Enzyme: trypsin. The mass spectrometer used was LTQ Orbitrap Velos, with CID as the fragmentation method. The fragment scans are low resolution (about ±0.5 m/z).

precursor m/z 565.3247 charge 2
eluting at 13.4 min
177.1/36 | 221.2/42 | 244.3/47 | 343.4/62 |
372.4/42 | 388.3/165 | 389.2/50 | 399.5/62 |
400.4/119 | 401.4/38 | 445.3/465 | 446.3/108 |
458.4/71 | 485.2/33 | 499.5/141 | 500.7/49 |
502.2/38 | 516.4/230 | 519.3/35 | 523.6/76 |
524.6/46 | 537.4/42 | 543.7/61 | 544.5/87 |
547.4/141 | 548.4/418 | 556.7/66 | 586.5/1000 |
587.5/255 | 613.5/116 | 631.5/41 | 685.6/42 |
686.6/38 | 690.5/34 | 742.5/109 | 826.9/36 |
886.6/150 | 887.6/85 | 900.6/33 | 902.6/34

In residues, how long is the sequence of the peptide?
It contains 10 residues.

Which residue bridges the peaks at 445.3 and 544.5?
Peak-to-peak difference 99.2; matches valine (V), residue mass 99.1.

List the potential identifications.
(-17.03)-QIYGVSVRPK (confidence 99%)

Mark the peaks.
244.3 [y2], 343.4 [y6++], 388.3 [b3], 389.2 [b3 M+1], 400.4 [y3], 401.4 [y3 M+1], 445.3 [b4], 446.3 [b4 M+1], 499.5 [y4], 516.4 [a5], 544.5 [b5], 586.5 [y5], 587.5 [y5 M+1], 613.5 [b6-H2O], 631.5 [b6], 685.6 [y6], 742.5 [y7], 886.6 [b8]

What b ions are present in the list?
b3, b4, b5, b6 and b8.

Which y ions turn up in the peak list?
y2, y3, y4, y5, y6 and y7.